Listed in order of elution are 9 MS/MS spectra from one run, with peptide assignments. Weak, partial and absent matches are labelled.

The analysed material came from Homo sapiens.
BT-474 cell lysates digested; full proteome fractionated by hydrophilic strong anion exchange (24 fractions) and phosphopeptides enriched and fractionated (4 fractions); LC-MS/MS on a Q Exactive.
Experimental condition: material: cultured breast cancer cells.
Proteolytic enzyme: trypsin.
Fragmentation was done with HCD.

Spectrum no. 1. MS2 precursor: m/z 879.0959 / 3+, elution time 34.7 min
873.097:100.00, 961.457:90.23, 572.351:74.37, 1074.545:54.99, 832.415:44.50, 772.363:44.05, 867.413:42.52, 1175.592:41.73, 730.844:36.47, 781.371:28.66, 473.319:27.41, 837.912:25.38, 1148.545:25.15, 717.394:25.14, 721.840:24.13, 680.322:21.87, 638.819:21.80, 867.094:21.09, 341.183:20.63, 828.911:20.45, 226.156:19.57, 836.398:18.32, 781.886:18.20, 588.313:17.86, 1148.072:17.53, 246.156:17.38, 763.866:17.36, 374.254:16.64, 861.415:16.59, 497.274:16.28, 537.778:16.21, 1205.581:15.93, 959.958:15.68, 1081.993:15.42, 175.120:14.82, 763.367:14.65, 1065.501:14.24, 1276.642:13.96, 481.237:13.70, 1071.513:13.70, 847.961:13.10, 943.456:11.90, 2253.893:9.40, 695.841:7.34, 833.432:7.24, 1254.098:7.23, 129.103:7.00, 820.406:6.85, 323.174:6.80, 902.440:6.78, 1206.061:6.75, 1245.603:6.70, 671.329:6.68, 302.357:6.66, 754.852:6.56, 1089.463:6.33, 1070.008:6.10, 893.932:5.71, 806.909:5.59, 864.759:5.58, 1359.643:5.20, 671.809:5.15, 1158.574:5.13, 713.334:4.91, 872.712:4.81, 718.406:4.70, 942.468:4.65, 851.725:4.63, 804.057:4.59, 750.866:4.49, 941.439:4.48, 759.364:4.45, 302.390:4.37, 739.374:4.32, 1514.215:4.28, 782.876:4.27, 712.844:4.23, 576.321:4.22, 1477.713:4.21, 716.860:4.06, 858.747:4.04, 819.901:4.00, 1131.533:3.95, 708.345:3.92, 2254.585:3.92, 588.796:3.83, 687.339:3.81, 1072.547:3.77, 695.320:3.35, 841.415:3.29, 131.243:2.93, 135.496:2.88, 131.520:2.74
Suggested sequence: KPDGVKESTESSNTTIEDEDVKAR (confidence 0.99)
Calculated mass: 2634.2620 Da
Order taken from the database: G4-V5, K6-E7, S8-E10, E19-D20
Marked peaks: {"175.12": "y1", "246.16": "y2", "374.25": "y3", "473.32": "y4", "717.39": "y6", "832.42": "y7", "961.46": "y8", "481.24": "y8^2+", "1074.55": "y9", "537.78": "y9^2+", "1175.59": "y10", "1276.64": "y11", "638.82": "y11^2+", "695.84": "y12^2+", "1477.71": "y13", "739.37": "y13^2+", "782.88": "y14^2+", "941.44": "y17^2+", "1070.01": "y19^2+", "1148.07": "y21^2+", "1205.58": "y22^2+", "1254.10": "y23^2+", "836.40": "y23^3+", "226.16": "b2", "341.18": "b3", "497.27": "b5", "1071.51": "b10", "1158.57": "b11", "1245.60": "b12", "1359.64": "b13", "680.32": "b13^2+", "730.84": "b14^2+", "781.37": "b15^2+", "837.91": "b16^2+", "902.44": "b17^2+", "959.96": "b18^2+", "1081.99": "b20^2+", "1131.53": "b21^2+", "943.46": "y8-18", "687.34": "y12-17^2+", "323.17": "b3-18", "671.33": "b13-18^2+", "671.81": "b13-17^2+", "721.84": "b14-18^2+", "772.36": "b15-18^2+", "828.91": "b16-18^2+", "893.93": "b17-17^2+", "873.10": "prec-18^3+"}

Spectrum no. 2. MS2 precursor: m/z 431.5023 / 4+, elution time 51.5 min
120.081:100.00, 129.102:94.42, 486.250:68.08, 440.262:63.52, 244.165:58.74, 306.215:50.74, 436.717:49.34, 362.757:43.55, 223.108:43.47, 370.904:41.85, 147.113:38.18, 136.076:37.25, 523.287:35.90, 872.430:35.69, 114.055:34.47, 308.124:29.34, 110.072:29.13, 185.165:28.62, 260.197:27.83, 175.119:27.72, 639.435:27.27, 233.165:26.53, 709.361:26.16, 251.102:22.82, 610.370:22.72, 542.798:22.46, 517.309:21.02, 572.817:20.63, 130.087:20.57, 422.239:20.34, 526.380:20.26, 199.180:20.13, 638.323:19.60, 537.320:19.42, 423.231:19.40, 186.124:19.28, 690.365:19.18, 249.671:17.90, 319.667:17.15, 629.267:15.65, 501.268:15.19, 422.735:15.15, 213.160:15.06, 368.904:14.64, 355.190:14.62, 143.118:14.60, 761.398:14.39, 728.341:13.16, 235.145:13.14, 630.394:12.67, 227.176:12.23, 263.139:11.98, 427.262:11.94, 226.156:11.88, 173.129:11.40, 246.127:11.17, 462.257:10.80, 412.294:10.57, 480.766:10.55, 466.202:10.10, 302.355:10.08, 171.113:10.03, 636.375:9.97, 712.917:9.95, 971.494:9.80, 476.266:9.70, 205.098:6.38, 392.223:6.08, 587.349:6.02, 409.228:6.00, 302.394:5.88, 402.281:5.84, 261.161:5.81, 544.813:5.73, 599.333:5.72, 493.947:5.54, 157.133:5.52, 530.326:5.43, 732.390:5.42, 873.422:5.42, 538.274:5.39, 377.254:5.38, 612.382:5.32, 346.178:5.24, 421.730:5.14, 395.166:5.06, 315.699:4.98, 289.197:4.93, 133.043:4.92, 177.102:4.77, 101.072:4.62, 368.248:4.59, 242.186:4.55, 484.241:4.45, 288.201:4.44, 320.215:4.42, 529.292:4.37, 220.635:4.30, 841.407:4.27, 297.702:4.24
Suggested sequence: (ac)-AGKKVLIVYAHQEPK (confidence 0.99)
Calculated mass: 1721.9828 Da
Order taken from the database: G2-K3, Q12-E13
Marked peaks: {"147.11": "y1", "244.17": "y2", "501.27": "y4", "638.32": "y5", "319.67": "y5^2+", "709.36": "y6", "355.19": "y6^2+", "872.43": "y7", "436.72": "y7^2+", "971.49": "y8", "486.25": "y8^2+", "542.80": "y9^2+", "599.33": "y10^2+", "712.92": "y12^2+", "537.32": "y14^3+", "114.06": "b1", "427.26": "b4", "320.22": "b6^2+", "493.95": "b13^3+", "129.10": "y1-18", "130.09": "y1-17", "226.16": "y2-18", "484.24": "y4-17", "346.18": "y6-18^2+", "368.25": "b7-17^2+", "395.17": "int. HQE", "466.20": "int. AHQE", "101.07": "imm(Q)", "110.07": "imm(H)", "136.08": "imm(Y)"}

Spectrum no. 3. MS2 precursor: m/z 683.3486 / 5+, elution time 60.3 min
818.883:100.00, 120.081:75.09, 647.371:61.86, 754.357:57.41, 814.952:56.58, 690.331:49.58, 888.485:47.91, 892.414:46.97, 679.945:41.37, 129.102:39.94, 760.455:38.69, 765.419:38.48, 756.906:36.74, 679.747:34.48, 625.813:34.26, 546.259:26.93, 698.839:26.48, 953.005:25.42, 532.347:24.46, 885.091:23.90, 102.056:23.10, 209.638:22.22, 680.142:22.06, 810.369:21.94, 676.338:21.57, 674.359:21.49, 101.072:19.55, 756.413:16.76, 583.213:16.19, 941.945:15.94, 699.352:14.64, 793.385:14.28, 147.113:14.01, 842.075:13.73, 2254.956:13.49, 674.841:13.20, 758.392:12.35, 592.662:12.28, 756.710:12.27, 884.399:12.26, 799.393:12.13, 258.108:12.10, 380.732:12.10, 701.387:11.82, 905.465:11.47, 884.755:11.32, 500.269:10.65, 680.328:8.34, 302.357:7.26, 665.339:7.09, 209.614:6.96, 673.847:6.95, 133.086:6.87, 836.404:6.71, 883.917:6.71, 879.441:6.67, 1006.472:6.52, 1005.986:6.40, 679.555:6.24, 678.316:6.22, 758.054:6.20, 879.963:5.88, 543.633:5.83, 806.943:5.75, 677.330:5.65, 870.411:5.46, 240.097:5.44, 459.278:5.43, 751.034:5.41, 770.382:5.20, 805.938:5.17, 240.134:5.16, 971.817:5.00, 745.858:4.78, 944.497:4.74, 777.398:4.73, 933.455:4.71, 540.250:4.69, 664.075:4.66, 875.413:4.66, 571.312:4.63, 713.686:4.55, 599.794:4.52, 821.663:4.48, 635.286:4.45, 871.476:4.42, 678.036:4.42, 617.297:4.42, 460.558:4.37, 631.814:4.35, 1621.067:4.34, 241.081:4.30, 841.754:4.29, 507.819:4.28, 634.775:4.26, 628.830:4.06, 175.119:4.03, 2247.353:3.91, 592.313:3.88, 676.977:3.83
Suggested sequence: KEELAQSQHAQEQEFVQKQQQELDGSLKK picked at isotope +1 (confidence 0.90)
Calculated mass: 3410.7066 Da
Order taken from the database: K1-L4, Q6-Q11, G25-K28
Marked peaks: {"147.11": "y1", "532.35": "y5", "647.37": "y6", "760.46": "y7", "380.73": "y7^2+", "701.39": "y12^2+", "765.42": "y13^2+", "814.95": "y14^2+", "543.63": "y14^3+", "888.49": "y15^2+", "592.66": "y15^3+", "953.01": "y16^2+", "500.27": "b4", "571.31": "b5", "625.81": "b11^2+", "690.33": "b12^2+", "460.56": "b12^3+", "754.36": "b13^2+", "818.88": "b14^2+", "546.26": "b14^3+", "892.41": "b15^2+", "941.95": "b16^2+", "1005.99": "b17^2+", "713.69": "b18^3+", "841.75": "b21^3+", "884.76": "b22^3+", "129.10": "y1-18", "871.48": "y8-18", "628.83": "y11-17^2+", "756.41": "y13-18^2+", "756.91": "y13-17^2+", "805.94": "y14-18^2+", "879.96": "y15-17^2+", "944.50": "y16-17^2+", "240.13": "b2-18", "617.30": "b11-17^2+", "745.86": "b13-17^2+", "810.37": "b14-17^2+", "883.92": "b15-17^2+", "679.56": "prec-18^5+", "679.75": "prec-17^5+", "240.10": "int. QE-18", "258.11": "int. QE", "101.07": "imm(Q)", "102.06": "imm(E)", "120.08": "imm(F)", "679.95": "prec-17^5+ iso1", "680.14": "prec-17^5+ iso2", "885.09": "b22^3+ iso1"}

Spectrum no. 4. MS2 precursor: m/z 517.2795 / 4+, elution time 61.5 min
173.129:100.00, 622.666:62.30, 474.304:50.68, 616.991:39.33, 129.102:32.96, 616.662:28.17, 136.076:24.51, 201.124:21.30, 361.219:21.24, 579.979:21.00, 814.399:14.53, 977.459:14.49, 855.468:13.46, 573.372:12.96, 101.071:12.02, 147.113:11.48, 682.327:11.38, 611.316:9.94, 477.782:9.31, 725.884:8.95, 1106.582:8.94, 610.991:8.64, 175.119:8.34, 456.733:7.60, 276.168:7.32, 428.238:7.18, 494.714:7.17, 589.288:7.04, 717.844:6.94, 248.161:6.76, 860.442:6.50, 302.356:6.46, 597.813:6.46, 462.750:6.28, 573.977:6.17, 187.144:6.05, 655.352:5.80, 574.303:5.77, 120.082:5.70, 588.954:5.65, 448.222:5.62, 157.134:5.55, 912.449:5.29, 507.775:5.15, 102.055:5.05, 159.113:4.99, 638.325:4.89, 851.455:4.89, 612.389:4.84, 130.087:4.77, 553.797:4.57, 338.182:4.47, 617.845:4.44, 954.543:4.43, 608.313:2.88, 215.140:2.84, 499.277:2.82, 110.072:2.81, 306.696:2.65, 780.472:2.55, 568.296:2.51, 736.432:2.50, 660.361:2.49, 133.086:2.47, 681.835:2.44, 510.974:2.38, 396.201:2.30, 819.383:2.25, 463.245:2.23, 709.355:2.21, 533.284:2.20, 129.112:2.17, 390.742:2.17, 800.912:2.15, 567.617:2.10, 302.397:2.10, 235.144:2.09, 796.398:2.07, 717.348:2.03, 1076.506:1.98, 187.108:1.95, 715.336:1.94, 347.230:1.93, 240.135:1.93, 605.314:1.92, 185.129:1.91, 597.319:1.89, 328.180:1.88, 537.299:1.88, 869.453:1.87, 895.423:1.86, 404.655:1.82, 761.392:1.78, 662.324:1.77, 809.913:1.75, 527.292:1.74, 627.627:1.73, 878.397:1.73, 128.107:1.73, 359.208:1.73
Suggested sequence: SLQQRLEQEVNEHKVTK (confidence 0.99)
Calculated mass: 2065.0916 Da
Order taken from the database: R5-E7, Q8-E9, V10-E12
Marked peaks: {"147.11": "y1", "248.16": "y2", "347.23": "y3", "159.11": "y4^3+", "612.39": "y5", "306.70": "y5^2+", "954.54": "y8", "537.30": "y13^3+", "579.98": "y14^3+", "622.67": "y15^3+", "660.36": "y16^3+", "201.12": "b2", "855.47": "b7", "428.24": "b7^2+", "796.40": "b13^2+", "860.44": "b14^2+", "129.10": "y1-18", "130.09": "y1-17", "533.28": "y9-18^2+", "597.32": "b10-18^2+", "597.81": "b10-17^2+", "173.13": "a2", "527.29": "int. QRLE", "101.07": "imm(Q)", "102.06": "imm(E)", "110.07": "imm(H)", "129.11": "imm(R)"}

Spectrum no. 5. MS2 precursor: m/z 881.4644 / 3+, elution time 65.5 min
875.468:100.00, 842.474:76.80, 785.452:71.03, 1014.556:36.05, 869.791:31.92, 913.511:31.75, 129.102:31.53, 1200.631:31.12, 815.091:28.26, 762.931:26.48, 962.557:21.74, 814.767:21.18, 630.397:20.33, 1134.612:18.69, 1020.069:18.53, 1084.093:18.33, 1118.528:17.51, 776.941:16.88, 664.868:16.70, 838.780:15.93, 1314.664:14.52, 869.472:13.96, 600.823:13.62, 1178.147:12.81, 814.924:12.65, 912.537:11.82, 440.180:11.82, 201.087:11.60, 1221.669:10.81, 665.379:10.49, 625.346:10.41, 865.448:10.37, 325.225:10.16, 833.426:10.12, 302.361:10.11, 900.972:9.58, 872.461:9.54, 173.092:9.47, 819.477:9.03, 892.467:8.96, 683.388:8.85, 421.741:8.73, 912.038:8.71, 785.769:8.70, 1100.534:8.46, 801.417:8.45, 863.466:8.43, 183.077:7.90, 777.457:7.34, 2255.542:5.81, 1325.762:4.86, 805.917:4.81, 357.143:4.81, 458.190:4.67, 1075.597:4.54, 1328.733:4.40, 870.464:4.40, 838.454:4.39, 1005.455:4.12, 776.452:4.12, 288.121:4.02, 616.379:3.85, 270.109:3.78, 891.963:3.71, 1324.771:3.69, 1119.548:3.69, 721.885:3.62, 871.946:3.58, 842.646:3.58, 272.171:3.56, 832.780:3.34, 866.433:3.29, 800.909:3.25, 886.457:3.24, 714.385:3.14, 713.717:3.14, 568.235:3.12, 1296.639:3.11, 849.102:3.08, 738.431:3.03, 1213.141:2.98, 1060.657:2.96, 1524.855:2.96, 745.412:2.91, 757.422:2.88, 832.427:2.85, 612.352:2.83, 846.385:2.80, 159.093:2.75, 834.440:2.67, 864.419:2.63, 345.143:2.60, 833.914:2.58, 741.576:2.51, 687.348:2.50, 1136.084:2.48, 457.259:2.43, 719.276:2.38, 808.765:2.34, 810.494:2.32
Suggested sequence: EASSTQDTGKLPVKWTAPEALREK (confidence 0.99)
Calculated mass: 2641.3711 Da
Order taken from the database: G9-K10, P12-V13, A20-K24
Marked peaks: {"616.38": "y5", "745.41": "y6", "842.47": "y7", "421.74": "y7^2+", "913.51": "y8", "457.26": "y8^2+", "1014.56": "y9", "1200.63": "y10", "600.82": "y10^2+", "1328.73": "y11", "664.87": "y11^2+", "1524.86": "y13", "762.93": "y13^2+", "819.48": "y14^2+", "912.04": "y16^2+", "962.56": "y17^2+", "1020.07": "y18^2+", "1084.09": "y19^2+", "1134.61": "y20^2+", "1178.15": "y21^2+", "1221.67": "y22^2+", "814.77": "y22^3+", "838.45": "y23^3+", "201.09": "b2", "288.12": "b3", "719.28": "b7", "1005.46": "b10", "1118.53": "b11", "1314.66": "b13", "721.89": "b14^2+", "814.92": "b15^2+", "865.45": "b16^2+", "900.97": "b17^2+", "129.10": "y1-18", "1075.60": "y19-17^2+", "1213.14": "y22-17^2+", "183.08": "b2-18", "270.11": "b3-18", "357.14": "b4-18", "458.19": "b5-18", "1100.53": "b11-18", "1296.64": "b13-18", "805.92": "b15-18^2+", "891.96": "b17-18^2+", "173.09": "a2", "875.47": "prec-18^3+", "325.23": "int. PVK", "345.14": "int. TQD", "612.35": "int. PVKWT", "683.39": "int. PVKWTA", "159.09": "imm(W)", "912.54": "y16^2+ iso1"}

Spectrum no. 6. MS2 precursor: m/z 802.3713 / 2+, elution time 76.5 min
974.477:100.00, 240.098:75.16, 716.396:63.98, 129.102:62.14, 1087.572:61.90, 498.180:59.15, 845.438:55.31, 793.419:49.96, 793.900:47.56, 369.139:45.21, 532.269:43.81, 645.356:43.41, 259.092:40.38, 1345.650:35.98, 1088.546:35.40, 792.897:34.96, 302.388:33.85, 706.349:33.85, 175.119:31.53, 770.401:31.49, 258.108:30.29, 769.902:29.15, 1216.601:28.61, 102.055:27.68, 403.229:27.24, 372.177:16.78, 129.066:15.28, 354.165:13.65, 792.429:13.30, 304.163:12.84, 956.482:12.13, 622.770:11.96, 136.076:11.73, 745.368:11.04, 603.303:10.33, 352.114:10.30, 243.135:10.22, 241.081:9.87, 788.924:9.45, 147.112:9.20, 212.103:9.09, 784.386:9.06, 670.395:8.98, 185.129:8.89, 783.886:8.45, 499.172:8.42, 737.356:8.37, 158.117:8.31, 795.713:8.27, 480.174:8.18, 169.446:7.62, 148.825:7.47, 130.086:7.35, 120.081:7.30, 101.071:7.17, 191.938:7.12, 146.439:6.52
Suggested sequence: EQEELEEALEVER picked at isotope +1 (confidence 0.90)
Calculated mass: 1601.7421 Da
Order taken from the database: none
Marked peaks: {"175.12": "y1", "304.16": "y2", "403.23": "y3", "532.27": "y4", "645.36": "y5", "716.40": "y6", "845.44": "y7", "974.48": "y8", "1087.57": "y9", "1216.60": "y10", "1345.65": "y11", "737.36": "y12^2+", "258.11": "b2", "240.10": "b2-18", "241.08": "b2-17", "369.14": "b3-18", "498.18": "b4-18", "499.17": "b4-17", "102.06": "a1", "185.13": "int. AL", "243.14": "int. EL", "259.09": "int. EE", "354.17": "int. EEL-18", "372.18": "int. EEL", "101.07": "imm(Q)"}

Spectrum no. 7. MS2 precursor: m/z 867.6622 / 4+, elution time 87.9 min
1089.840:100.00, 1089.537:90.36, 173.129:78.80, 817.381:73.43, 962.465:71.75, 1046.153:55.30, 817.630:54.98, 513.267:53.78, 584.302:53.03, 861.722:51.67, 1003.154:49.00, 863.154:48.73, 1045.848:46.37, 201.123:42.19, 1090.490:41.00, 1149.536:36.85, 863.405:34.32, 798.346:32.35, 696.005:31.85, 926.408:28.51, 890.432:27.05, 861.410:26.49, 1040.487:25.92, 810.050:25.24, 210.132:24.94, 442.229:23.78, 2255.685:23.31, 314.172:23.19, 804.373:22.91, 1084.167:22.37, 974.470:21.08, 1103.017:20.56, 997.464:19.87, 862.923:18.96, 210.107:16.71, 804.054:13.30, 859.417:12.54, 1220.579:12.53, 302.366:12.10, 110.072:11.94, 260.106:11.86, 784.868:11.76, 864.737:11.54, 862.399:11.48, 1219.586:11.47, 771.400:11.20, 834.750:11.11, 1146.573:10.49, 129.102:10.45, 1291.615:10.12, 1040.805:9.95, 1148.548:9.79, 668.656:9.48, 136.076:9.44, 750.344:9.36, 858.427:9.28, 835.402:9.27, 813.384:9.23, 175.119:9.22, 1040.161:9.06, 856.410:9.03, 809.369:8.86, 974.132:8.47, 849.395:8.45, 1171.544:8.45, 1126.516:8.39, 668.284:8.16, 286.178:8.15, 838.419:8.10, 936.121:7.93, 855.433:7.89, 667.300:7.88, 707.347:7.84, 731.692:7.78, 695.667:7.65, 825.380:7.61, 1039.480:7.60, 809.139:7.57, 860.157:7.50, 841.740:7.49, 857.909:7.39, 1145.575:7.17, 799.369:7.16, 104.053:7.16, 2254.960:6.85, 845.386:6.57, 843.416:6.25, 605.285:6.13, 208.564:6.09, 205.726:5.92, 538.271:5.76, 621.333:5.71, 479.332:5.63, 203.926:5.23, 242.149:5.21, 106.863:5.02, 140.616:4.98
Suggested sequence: SIMQSNTLTKDEDVQRDLEHSLQMEAYER picked at isotope +1 (confidence 0.60); else SIMQSN(deam)TLTKDEDVQRDLEHSLQMEAYER (confidence 0.15); else SIMQ(deam)SNTLTKDEDVQRDLEHSLQMEAYER (confidence 0.10)
Marked peaks (best match): {"175.12": "y1", "538.27": "y4", "667.30": "y5", "798.35": "y6", "926.41": "y7", "1039.48": "y8", "1126.52": "y9", "668.66": "y16^3+", "864.74": "y21^3+", "936.12": "y23^3+", "974.13": "y24^3+", "1003.15": "y25^3+", "817.38": "y27^4+", "201.12": "b2", "1219.59": "b11", "810.05": "b21^3+", "890.43": "b23^3+", "173.13": "a2", "862.92": "prec-18^4+", "863.15": "prec-17^4+", "104.05": "imm(M)", "110.07": "imm(H)", "136.08": "imm(Y)", "817.63": "y27^4+ iso1", "863.41": "prec-17^4+ iso1", "974.47": "y24^3+ iso1", "1040.49": "y8 iso1", "1220.58": "b11 iso1"}

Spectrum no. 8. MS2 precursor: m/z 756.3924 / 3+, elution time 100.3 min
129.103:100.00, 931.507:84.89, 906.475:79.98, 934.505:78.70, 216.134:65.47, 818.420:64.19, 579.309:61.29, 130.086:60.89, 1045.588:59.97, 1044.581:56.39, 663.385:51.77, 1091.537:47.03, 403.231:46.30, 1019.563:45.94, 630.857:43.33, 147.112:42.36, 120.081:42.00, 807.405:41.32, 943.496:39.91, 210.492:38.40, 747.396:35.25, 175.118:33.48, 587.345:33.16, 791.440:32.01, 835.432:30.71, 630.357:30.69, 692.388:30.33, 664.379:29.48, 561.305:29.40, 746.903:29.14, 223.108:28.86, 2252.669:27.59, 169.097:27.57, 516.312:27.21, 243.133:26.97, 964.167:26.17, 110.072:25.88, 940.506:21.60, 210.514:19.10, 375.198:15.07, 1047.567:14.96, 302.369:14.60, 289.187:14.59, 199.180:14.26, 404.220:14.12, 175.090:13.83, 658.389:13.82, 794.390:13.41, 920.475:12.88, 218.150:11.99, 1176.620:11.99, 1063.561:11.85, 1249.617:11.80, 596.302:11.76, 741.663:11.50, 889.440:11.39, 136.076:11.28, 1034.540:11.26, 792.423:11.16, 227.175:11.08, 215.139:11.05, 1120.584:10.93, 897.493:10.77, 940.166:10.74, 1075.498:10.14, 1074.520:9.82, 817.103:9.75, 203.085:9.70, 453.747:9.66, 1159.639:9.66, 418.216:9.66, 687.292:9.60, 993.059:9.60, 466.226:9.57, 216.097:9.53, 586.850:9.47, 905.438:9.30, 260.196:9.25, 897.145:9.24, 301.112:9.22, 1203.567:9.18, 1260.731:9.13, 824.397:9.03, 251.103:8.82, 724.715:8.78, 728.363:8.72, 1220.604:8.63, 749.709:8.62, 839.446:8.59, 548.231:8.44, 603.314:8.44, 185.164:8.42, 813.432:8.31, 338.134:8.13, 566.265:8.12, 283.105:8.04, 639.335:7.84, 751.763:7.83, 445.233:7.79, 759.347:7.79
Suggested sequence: (carb)-LGEHNIKVLEGNEQFINAAK (confidence 0.90)
Calculated mass: 2266.1706 Da
Order taken from the database: L1-K7
Marked peaks: {"147.11": "y1", "218.15": "y2", "289.19": "y3", "403.23": "y4", "516.31": "y5", "663.39": "y6", "791.44": "y7", "920.48": "y8", "1034.54": "y9", "1091.54": "y10", "1220.60": "y11", "835.43": "b7", "934.51": "b8", "1176.62": "b10", "130.09": "y1-17", "1074.52": "y10-17", "1203.57": "y11-17", "818.42": "b7-17", "794.39": "b14-17^2+", "129.10": "a1", "283.11": "int. EGN-18", "301.11": "int. EGN", "110.07": "imm(H)", "120.08": "imm(F)"}

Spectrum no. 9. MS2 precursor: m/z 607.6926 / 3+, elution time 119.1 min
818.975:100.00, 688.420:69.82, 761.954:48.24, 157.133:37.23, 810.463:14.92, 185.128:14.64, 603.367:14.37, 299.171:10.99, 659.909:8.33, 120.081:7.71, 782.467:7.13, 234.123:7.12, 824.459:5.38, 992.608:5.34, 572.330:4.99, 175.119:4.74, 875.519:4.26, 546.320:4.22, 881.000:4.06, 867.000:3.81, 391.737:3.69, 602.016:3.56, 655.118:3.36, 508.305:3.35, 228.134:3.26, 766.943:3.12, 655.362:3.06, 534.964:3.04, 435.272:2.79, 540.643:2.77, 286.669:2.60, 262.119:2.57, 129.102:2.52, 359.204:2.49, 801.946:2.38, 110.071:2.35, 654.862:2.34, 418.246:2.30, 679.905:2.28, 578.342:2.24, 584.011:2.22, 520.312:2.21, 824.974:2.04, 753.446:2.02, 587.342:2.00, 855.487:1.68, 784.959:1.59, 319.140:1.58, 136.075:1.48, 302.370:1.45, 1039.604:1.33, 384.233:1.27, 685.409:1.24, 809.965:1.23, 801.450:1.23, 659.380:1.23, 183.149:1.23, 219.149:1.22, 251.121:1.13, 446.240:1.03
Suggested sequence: ALNFGLGRPLPLHFLR (confidence 0.99)
Calculated mass: 1820.0573 Da
Order taken from the database: G7-R8, P9-L10, F14-L15
Marked peaks: {"175.12": "y1", "435.27": "y3", "572.33": "y4", "286.67": "y4^2+", "685.41": "y5", "782.47": "y6", "391.74": "y6^2+", "992.61": "y8", "603.37": "y10^2+", "659.91": "y11^2+", "688.42": "y12^2+", "761.95": "y13^2+", "508.31": "y13^3+", "818.98": "y14^2+", "546.32": "y14^3+", "875.52": "y15^2+", "584.01": "y15^3+", "185.13": "b2", "299.17": "b3", "446.24": "b4", "1039.60": "b10", "418.25": "y3-17", "679.91": "y12-17^2+", "753.45": "y13-17^2+", "810.46": "y14-17^2+", "867.00": "y15-17^2+", "655.36": "b7-18", "157.13": "a2", "602.02": "prec-17^3+", "228.13": "int. LN", "234.12": "int. NF-28", "262.12": "int. NF", "319.14": "int. NFG", "384.23": "int. GLGR", "110.07": "imm(H)", "120.08": "imm(F)"}